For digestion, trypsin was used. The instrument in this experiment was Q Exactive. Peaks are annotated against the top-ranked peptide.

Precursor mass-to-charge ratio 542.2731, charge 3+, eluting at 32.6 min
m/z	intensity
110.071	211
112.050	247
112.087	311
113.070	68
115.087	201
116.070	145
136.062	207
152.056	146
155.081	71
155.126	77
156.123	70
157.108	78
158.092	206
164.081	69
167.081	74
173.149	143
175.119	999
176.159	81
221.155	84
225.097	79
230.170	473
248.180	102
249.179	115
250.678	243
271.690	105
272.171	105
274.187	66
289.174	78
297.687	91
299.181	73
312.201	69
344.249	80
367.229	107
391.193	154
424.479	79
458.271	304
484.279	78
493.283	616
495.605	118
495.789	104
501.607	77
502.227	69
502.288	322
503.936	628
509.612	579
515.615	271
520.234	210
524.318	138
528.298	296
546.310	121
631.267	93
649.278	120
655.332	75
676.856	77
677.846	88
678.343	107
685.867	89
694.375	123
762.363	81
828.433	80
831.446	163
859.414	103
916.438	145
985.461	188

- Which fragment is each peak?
  y1 at 175.119; y3 at 391.193; y4 at 520.234; y5 at 649.278; y6 at 762.363; y7 at 859.414; y8 at 916.438; b2^2 at 271.690; y1-H2O at 157.108; y1-NH3 at 158.092; y4-H2O at 502.227; y5-H2O at 631.267; y9-H3PO4 at 985.461; b10-H3PO4^2 at 676.856; precursor-H3PO4^3 at 509.612; R-NH3 immonium at 112.087; cleaved tag at 230.170

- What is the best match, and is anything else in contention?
  (tmt)-RRS(ph)GPLEESER
ID confidence: secure, 99%

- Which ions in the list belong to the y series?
  y1, y3, y4, y5, y6, y7 and y8.

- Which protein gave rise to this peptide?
  Coiled-coil domain-containing protein 9 (CCDC9, Q9Y3X0), residues 200 to 210.